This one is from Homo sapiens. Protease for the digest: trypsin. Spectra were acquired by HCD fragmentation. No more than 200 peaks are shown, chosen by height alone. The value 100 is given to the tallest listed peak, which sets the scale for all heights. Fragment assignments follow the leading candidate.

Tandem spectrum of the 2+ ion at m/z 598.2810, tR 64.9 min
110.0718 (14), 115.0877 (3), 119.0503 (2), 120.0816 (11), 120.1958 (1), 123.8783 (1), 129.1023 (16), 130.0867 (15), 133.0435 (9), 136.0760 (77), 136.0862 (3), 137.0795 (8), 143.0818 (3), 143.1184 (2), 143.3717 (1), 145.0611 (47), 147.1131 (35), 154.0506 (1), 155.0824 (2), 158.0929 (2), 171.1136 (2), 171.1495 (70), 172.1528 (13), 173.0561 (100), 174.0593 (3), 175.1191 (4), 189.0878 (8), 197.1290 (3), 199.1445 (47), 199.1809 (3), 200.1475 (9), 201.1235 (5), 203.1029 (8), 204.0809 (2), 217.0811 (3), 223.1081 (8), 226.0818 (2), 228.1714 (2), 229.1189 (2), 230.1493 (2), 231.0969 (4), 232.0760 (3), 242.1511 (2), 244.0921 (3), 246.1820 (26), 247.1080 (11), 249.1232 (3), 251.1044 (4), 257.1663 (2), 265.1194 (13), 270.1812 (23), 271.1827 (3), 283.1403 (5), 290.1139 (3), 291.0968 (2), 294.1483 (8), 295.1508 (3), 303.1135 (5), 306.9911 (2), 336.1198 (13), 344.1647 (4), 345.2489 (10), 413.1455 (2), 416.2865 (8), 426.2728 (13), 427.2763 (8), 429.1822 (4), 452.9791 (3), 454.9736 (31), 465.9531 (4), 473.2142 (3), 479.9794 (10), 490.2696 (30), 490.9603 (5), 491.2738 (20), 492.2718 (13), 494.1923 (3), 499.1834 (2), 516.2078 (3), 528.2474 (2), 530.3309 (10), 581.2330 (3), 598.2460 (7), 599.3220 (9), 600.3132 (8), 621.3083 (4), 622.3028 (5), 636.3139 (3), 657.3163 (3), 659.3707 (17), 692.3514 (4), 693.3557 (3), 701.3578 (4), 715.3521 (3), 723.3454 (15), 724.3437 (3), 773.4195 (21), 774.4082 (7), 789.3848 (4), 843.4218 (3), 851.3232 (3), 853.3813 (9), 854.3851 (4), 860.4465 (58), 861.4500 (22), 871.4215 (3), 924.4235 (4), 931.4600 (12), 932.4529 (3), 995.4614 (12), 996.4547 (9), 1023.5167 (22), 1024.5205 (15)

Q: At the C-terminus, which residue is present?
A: K, that is, lysine.

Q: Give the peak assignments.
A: [(173.0561, "b1"), (136.0760, "imm(Y)"), (860.4465, "y8"), (145.0611, "a1"), (147.1131, "y1"), (246.1820, "y2"), (1023.5167, "y9"), (861.4500, "y8 isotope"), (773.4195, "y7"), (659.3707, "y6"), (129.1023, "y1-H2O"), (1024.5205, "y9 isotope"), (130.0867, "y1-NH3"), (336.1198, "b2"), (345.2489, "y3"), (530.3309, "y5"), (416.2865, "y4"), (137.0795, "imm(Y) isotope"), (223.1081, "internal YS-CO"), (251.1044, "internal YS"), (244.0921, "internal NE"), (174.0593, "b1 isotope"), (851.3232, "b7"), (843.4218, "y8-NH3"), (494.1923, "internal YSNE"), (171.1136, "internal AV"), (143.1184, "internal AV-CO"), (226.0818, "internal NE-H2O"), (228.1714, "y2-H2O")]

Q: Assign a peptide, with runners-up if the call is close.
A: {"(carb)-EYSNENAVVK": "90%"}
Apparently also in the isolation window: VVAAC(cam)AMPVM(ox)K, charge 2, m/z 596.80; its peaks: b2 199.1445, b3 270.1812, y2 294.1483, y4 490.2696, y5 621.3083, y6 692.3514